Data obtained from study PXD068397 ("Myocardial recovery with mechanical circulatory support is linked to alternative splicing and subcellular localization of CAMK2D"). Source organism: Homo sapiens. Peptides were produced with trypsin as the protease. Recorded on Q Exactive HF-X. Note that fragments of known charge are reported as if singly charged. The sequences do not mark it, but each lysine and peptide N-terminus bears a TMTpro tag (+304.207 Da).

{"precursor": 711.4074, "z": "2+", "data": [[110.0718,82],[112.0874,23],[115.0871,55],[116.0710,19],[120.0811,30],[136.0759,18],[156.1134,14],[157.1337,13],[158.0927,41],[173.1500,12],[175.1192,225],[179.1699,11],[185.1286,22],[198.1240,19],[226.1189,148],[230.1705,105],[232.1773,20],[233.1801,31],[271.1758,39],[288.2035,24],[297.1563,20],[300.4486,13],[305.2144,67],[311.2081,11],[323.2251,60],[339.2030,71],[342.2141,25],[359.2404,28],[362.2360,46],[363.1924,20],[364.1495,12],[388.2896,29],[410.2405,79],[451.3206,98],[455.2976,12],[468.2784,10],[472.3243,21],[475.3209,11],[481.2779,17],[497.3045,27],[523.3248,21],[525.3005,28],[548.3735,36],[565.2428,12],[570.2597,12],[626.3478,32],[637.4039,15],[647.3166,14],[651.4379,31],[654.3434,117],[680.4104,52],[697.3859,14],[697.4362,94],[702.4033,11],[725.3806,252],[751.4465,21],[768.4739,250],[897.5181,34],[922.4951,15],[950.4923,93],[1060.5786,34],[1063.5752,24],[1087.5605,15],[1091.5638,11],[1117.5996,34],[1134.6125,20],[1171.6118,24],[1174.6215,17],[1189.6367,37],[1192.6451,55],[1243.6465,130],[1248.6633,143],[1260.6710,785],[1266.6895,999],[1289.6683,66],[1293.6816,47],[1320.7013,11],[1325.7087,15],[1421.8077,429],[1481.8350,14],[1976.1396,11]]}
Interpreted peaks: 175.1192 is y1 +R | 288.2035 is y2 +L | 359.2404 is y3 +A | 472.3243 is y4 +I | 697.4362 is y6 +PQ | 768.4739 is y7 +A | 897.5181 is y8 +E | 1060.5786 is y9 +Y | 362.2360 is b1 +G | 525.3005 is b2 +Y | 654.3434 is b3 +E | 725.3806 is b4 +A | 950.4923 is b6 +PQ | 1063.5752 is b7 +I | 1134.6125 is b8 +A | 158.0927 is y1-NH3 | 271.1758 is y2-NH3 | 342.2141 is y3-NH3 | 455.2976 is y4-NH3 | 680.4104 is y6-NH3 | 751.4465 is y7-NH3 | 497.3045 is a2 | 626.3478 is a3 | 697.3859 is a4 | 922.4951 is a6 | 702.4033 is prec-H2O++ | 1421.8077 is prec | 297.1563 is int(APQ) | 339.2030 is int(PQI) | 364.1495 is int(YEA) | 410.2405 is int(APQI) | 523.3248 is int(PQIAL) | 112.0874 is imm R-NH3 | 136.0759 is imm Y | 305.2144 is tag ion
ID: GYEAPQIALR
Confidence: near certain, 99%
Modified residues: only the fixed ones; Formula: C58[13C]7H105N15[15N]2O18; Calculated monoisotopic mass: 1420.7999 Da; Precursor error: +0.2 ppm; Explained intensity: 41%; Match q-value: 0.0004; From protein: Calcium-binding protein 39-like (CAB39L, Q9H9S4); Location: 132-141; Protein's organism: Homo sapiens; Residues whose order the peaks leave open: P5-Q6